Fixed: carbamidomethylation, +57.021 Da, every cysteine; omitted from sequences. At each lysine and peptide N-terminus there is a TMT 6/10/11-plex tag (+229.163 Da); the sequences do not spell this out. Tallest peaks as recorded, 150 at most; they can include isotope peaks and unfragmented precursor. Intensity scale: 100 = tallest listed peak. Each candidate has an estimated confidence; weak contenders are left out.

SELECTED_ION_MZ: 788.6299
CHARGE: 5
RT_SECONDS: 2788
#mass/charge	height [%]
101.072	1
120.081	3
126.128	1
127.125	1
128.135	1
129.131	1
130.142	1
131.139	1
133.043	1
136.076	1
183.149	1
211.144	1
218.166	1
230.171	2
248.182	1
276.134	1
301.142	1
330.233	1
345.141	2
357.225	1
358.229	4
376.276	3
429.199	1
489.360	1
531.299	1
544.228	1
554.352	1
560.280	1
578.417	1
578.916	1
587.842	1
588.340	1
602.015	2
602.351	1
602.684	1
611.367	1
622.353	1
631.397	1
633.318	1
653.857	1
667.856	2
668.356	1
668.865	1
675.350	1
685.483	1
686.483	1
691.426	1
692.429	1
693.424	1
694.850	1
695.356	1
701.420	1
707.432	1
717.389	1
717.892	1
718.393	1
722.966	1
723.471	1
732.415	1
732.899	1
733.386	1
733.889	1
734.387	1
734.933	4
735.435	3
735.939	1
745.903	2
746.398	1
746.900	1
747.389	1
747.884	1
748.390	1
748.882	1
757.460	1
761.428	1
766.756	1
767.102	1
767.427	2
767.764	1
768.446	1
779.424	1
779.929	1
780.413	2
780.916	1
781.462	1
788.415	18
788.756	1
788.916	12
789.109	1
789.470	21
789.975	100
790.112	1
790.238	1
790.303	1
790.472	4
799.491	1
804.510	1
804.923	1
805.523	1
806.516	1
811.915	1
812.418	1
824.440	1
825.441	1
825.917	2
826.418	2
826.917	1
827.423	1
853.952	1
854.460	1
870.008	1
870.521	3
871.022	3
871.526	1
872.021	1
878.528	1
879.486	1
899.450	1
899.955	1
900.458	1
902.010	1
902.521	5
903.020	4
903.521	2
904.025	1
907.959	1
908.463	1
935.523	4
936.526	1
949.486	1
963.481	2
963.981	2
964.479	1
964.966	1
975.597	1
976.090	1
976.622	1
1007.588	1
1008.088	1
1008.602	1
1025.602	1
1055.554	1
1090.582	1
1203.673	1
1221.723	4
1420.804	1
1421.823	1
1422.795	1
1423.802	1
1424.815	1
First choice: KTEEDLCVGCFQPIPM[Oxidation]DSSDLKPVLK, very high
Mods: oxidation on M16; Elemental formula: C162[13C]16H292N36[15N]4O52S3; Calculated monoisotopic mass: 3938.1015 Da; Precursor mass error: +3.0 ppm; Intensity explained: 22%; Bonds covered: 14 of 25; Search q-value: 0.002
Peak identities: 101.072: imm Q, 120.081: imm F, 126.128: reporter ion, 127.125: reporter ion, 128.135: reporter ion, 129.131: reporter ion, 130.142: reporter ion, 131.139: reporter ion, 133.043: imm C(cam), 230.171: whole tag, 376.276: y1, 489.360: y2, 531.299: b5++, 578.417: y6++, 578.916: y6++ M+1, 587.842: b6++, 588.340: b6++ M+1, 602.015: y12+++, 602.351: y12+++ M+1, 602.684: y12+++ M+2, 667.856: b7++, 668.356: b7++ M+1, 685.483: y4, 686.483: y4 M+1, 717.389: b8++, 717.892: b8++ M+1, 718.393: b8++ M+2, 722.966: y9++, 723.471: y9++ M+1, 745.903: b9++, 746.398: b9++ M+1, 746.900: b9++ M+2, 825.917: b10++, 826.418: b10++ M+1, 826.917: b10++ M+2, 827.423: b10++ M+3, 870.521: y12-CH4SO++, 871.022: y12-CH4SO++ M+1, 871.526: y12-CH4SO++ M+2, 872.021: y12-CH4SO++ M+3, 899.450: b11++, 899.955: b11++ M+1, 900.458: b11++ M+2, 902.521: y12++, 903.020: y12++ M+1, 903.521: y12++ M+2, 904.025: y12++ M+3, 963.481: b12++, 963.981: b12++ M+1, 964.479: b12++ M+2, 1007.588: y14++, 1008.088: y14++ M+1

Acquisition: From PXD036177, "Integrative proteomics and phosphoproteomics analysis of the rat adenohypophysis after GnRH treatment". Species: Rattus norvegicus. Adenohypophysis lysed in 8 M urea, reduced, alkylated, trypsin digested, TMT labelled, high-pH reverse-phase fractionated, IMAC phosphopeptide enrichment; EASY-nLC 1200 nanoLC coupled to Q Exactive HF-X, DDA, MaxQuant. Sample conditions: material: adenohypophysis; multiplexed conditions: negative control and GnRH (gonadorelin) treated. Protease used: trypsin. Fragmented using HCD.